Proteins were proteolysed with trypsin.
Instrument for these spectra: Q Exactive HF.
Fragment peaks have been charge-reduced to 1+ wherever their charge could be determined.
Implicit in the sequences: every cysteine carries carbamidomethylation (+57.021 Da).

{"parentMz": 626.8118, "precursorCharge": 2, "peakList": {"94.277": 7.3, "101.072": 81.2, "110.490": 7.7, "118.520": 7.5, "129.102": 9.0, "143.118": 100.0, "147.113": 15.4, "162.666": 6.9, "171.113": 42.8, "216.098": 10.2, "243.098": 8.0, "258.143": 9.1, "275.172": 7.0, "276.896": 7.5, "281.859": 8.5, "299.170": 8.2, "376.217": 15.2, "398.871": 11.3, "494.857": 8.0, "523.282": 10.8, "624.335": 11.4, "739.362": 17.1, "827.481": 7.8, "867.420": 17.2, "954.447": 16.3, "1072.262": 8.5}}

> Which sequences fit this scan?
1. GLQSGADTFTQK (very strong)

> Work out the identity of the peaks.
143.118: a2
101.072: imm. Q
171.113: b2
867.420: y8
739.362: y6
954.447: y9
147.113: y1
376.217: y3
624.335: y5
523.282: y4
216.098: int. QS
258.143: y2-NH3
129.102: y1-H2O
299.170: b3
275.172: y2

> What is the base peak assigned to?
m/z 143.118 = a2; the first 2 residues (GL), charge 1+, minus CO.